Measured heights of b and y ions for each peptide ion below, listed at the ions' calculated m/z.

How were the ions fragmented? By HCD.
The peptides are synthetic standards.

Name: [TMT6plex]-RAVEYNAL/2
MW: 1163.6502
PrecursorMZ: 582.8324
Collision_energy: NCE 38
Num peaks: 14
132.1019 100 y1
203.1390 110 y2
317.1819 10 y3
343.2133 320 b4²⁺
386.2713 30 b1
424.7450 140 b5²⁺
457.3084 20 b2
481.7665 999 b6²⁺
517.2850 230 b7²⁺
556.3768 20 b3
685.4194 110 b4
848.4828 60 b5
962.5257 130 b6
1033.5629 20 b7

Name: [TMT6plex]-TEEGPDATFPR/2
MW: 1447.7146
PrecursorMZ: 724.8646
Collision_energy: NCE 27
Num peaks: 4
460.2605 166 b2
589.3031 333 b3
591.3250 999 y5
858.4042 500 b6

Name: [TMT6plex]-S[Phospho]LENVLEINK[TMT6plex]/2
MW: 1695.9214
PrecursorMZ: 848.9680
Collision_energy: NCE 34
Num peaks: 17
376.2757 989 y1
397.1686 470 b1
490.3187 999 y2
510.2526 40 b2
603.4027 799 y3
639.2952 180 b3
732.4453 649 y4
753.3381 170 b4
845.5294 749 y5
852.4066 220 b5
944.5978 170 y6
965.4906 90 b6
1058.6407 230 y7
1094.5332 100 b7
1187.6833 130 y8
1300.7673 100 y9
1321.6602 40 b9

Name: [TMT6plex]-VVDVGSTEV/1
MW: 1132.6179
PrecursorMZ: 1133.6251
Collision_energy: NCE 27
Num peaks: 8
329.2386 260 b1
428.3070 340 b2
543.3340 999 b3
642.4024 609 b4
699.4238 210 b5
786.4559 260 b6
887.5035 200 b7
1016.5461 470 b8

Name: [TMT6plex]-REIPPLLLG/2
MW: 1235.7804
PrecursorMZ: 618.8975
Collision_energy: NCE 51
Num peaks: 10
189.1234 70 y2
363.2290 999 b4²⁺
386.2713 210 b1
411.7554 370 b5²⁺
468.2974 20 b6²⁺
515.3139 270 b2
628.3979 150 b3
725.4507 30 b4
822.5035 30 b5
935.5876 40 b6

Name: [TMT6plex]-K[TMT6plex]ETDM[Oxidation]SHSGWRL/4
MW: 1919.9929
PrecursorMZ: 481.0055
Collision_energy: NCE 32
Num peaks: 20
132.1019 50 y1
288.2030 20 y2
294.2177 30 b1²⁺
358.7390 80 b2²⁺
378.2010 160 y6²⁺
409.2628 30 b3²⁺
421.7170 40 y7²⁺
435.2287 90 b7³⁺
464.2394 70 b8³⁺
466.7763 999 b4²⁺
474.2823 60 y3
495.2347 40 y8²⁺
531.3038 380 y4
540.2940 170 b5²⁺
545.2730 20 b10³⁺
583.8100 220 b6²⁺
618.3358 819 y5
667.7933 10 y11²⁺
755.3947 60 y6
842.4268 30 y7

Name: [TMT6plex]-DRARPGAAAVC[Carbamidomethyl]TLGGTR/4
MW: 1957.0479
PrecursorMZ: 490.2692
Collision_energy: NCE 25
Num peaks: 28
175.1190 40 y1
252.1505 60 y5²⁺
276.1666 10 y2
302.6743 20 y6²⁺
333.1881 90 y3
365.8789 80 b9³⁺
382.6896 70 y7²⁺
390.2096 999 y4
398.9017 280 b10³⁺
432.2238 20 y8²⁺
452.2452 360 b11³⁺
477.2776 50 b7²⁺
485.9278 270 b12³⁺
486.5929 60 y15³⁺
503.2936 340 y5
512.7961 20 b8²⁺
523.6225 90 b13³⁺
538.6266 10 y16³⁺
542.6296 50 b14³⁺
548.3146 280 b9²⁺
561.6368 10 b15³⁺
595.3193 10 b16³⁺
597.8489 420 b10²⁺
604.3413 330 y6
677.8642 90 b11²⁺
728.3881 450 b12²⁺
729.3857 130 y15²⁺
764.3719 150 y7

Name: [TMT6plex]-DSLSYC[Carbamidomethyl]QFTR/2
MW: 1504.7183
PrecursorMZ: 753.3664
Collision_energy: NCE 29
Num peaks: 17
175.1190 859 y1
276.1666 90 y2
345.1971 999 b1
432.2292 270 b2
545.3132 250 b3
551.2936 80 y4
632.3453 290 b4
711.3243 70 y5
795.4086 340 b5
874.3876 120 y6
955.4393 260 b6
961.4196 310 y7
1074.5037 190 y8
1083.4978 260 b7
1161.5358 629 y9
1230.5663 140 b8
1331.6139 160 b9

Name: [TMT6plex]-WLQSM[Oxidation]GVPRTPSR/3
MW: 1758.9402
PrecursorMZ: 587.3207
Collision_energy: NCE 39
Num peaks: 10
175.1190 999 y1
357.2063 333 y6²⁺
359.2037 400 y3
416.2495 599 b1
435.2512 333 y8²⁺
460.2514 266 y4
529.3336 799 b2
657.3922 533 b3
713.4053 133 y6
744.4242 333 b4

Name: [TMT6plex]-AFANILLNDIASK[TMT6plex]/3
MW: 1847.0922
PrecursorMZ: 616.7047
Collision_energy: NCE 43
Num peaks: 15
301.2073 90 b1
376.2757 230 y1
448.2757 120 b2
463.3078 320 y2
519.3129 180 b3
534.3448 549 y3
633.3558 999 b4
647.4290 110 y4
746.4398 599 b5
762.4559 60 y5
859.5239 190 b6
876.4988 60 y6
972.6080 30 b7
989.5829 20 y7
1201.6779 20 b9